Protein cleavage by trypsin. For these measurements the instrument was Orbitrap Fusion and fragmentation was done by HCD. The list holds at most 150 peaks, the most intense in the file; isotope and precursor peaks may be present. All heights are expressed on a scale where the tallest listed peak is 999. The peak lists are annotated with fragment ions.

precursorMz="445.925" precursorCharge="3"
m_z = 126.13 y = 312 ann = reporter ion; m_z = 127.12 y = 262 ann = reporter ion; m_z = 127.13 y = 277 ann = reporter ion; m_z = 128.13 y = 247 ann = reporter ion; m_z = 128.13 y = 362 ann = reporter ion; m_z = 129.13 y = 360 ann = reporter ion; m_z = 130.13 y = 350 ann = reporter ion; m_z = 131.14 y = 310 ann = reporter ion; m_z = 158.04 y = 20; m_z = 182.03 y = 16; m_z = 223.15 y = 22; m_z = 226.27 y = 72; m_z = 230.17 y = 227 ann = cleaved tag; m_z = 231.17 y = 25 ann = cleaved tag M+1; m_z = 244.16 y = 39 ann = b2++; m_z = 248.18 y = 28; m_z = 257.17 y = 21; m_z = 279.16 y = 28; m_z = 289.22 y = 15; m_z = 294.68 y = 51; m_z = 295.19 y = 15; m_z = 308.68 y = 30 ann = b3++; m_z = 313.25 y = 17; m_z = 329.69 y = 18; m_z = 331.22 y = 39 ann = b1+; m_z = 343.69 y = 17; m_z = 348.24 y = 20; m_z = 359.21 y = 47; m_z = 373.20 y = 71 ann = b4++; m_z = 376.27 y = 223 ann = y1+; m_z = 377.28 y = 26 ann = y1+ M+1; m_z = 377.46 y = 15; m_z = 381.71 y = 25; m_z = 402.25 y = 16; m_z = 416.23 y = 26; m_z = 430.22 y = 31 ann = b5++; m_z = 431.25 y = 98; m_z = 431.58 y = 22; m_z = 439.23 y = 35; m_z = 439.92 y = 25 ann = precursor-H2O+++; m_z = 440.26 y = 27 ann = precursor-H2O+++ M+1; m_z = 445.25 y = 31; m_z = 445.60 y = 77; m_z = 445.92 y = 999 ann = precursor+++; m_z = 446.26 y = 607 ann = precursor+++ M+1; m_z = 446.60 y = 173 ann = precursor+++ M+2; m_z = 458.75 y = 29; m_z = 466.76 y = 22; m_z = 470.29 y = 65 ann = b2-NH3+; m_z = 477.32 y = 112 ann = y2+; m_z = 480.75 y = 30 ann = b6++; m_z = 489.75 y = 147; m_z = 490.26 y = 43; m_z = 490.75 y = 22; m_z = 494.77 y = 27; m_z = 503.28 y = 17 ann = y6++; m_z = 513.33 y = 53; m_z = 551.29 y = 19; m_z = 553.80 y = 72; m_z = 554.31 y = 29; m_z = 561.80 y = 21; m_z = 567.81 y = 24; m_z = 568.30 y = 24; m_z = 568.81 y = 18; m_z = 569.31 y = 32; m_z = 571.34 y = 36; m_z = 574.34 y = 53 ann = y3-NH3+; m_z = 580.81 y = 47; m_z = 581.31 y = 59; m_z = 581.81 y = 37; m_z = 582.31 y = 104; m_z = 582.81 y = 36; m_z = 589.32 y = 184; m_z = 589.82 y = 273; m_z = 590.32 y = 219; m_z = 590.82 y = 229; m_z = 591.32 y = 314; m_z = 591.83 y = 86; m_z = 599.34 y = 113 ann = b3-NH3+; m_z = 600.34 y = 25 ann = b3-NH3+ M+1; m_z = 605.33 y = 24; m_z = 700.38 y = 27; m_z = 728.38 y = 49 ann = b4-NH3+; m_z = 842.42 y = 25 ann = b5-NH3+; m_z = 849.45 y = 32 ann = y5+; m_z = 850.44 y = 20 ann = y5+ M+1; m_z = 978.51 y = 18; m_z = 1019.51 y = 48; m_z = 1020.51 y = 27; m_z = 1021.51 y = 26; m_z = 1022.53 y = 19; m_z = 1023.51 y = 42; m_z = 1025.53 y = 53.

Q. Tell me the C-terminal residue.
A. The residue is lysine (K).

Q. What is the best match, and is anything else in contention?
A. [TMT6plex]-TREENTK[TMT6plex] (confidence 99%)

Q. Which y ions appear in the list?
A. y1, y2, y5 and y6.